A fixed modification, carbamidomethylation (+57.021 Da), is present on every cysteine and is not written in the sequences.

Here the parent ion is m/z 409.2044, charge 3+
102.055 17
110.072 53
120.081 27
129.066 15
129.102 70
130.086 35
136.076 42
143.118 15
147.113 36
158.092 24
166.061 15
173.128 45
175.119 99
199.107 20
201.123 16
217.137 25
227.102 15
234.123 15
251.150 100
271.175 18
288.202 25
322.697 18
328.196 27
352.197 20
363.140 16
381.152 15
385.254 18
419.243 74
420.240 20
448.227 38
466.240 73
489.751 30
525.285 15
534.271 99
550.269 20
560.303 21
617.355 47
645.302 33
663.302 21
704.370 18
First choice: LHTNPEDMIR
Confidence: 99%
Modified residues: none | Formula: C51H84N16O17S | Precursor mass error: -0.6 ppm | Organism: Neurospora crassa
Peaks accounted for:
102.055 17 imm E
110.072 53 imm H
120.081 27 n/a
129.066 15 n/a
129.102 70 n/a
130.086 35 n/a
136.076 42 n/a
143.118 15 n/a
147.113 36 n/a
158.092 24 y1-NH3
166.061 15 n/a
173.128 45 n/a
175.119 99 y1
199.107 20 internal PE-CO
201.123 16 n/a
217.137 25 n/a
227.102 15 internal PE
234.123 15 n/a
251.150 100 b2
271.175 18 y2-NH3
288.202 25 y2
322.697 18 n/a
328.196 27 n/a
352.197 20 b3
363.140 16 n/a
381.152 15 n/a
385.254 18 n/a
419.243 74 y3
420.240 20 n/a
448.227 38 b4-H2O
466.240 73 b4
489.751 30 n/a
525.285 15 n/a
534.271 99 y4
550.269 20 n/a
560.303 21 n/a
617.355 47 n/a
645.302 33 y5-H2O
663.302 21 n/a
704.370 18 n/a

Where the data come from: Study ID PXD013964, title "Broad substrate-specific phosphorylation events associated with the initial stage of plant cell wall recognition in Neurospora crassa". Source species: Neurospora crassa. Recorded for this sample: strain: FGSC 2489; genotype: wild type; medium: Vogel's salts, pre-grown on 2% sucrose; treatment: glucomannodextrins; dose: 2 mM; time: 2 minute. Proteins were subjected to digestion with trypsin. The measurements were made on Q Exactive.